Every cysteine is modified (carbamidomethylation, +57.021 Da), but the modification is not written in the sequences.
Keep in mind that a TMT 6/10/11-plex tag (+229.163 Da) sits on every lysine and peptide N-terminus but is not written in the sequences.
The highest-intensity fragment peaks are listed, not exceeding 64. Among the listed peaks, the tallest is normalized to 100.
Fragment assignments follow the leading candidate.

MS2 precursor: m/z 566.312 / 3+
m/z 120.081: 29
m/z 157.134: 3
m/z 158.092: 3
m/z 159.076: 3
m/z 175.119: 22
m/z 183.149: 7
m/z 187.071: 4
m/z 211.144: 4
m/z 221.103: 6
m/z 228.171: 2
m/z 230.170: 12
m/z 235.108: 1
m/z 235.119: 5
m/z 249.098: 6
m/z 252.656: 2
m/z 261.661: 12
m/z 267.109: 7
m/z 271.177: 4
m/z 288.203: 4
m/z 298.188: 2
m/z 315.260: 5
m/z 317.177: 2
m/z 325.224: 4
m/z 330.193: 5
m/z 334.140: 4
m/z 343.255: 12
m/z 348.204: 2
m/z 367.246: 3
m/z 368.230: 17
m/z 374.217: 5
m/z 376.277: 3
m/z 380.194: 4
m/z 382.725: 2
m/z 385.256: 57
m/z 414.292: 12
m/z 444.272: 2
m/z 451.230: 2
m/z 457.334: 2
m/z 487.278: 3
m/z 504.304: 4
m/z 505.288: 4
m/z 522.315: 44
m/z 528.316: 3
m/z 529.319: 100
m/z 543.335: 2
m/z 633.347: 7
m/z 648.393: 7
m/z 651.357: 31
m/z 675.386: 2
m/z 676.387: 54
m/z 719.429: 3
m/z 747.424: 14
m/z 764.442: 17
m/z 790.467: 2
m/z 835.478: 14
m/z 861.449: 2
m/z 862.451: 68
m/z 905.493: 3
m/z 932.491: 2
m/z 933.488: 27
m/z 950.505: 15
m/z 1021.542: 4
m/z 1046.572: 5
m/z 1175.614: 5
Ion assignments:
175.119,y1 +R
288.203,y2 +L
385.256,y3 +P
522.315,y4 +H
261.661,y4^2
651.357,y5 +E
764.442,y6 +L
382.725,y6^2
835.478,y7 +A
950.505,y8 +D
1021.542,y9 +A
343.255,b1 +L
414.292,b2 +A
529.319,b3 +D
676.387,b4 +F
747.424,b5 +A
862.451,b6 +D
933.488,b7 +A
1046.572,b8 +L
1175.614,b9 +E
158.092,y1-NH3
271.177,y2-NH3
367.246,y3-H2O
368.230,y3-NH3
504.304,y4-H2O
505.288,y4-NH3
633.347,y5-H2O
317.177,y5-H2O^2
932.491,y8-H2O
315.260,a1
648.393,a4
719.429,a5
905.493,a7
159.076,internal-AD-CO
183.149,internal-PL-CO
187.071,internal-AD
211.144,internal-PL
235.119,internal-HP
249.098,internal-EH-H2O
267.109,internal-EH
334.140,internal-ADF
348.204,internal-HPL
380.194,internal-LEH
451.230,internal-ALEH
120.081,imm(F)
230.170,tag ion
Peptide: LADFADALEHPLR
Confidence in the match: 0.99
Molecular formula: C74[13C]4H122N19[15N]O22 | Share of listed intensity explained: 93% | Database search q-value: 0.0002 | Stretches of unproven order: none

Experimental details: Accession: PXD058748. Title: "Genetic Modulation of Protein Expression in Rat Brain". The material is from Rattus norvegicus. Whole brain lysed in urea, Lys-C and trypsin digestion, 11-plex or 16-plex TMT labelling, offline basic reversed-phase fractionation, acidic LC-MS/MS on Orbitrap Fusion. Sample conditions: material: whole brain. Digestion protease: trypsin. Fragmentation: HCD; instrument: Orbitrap Fusion.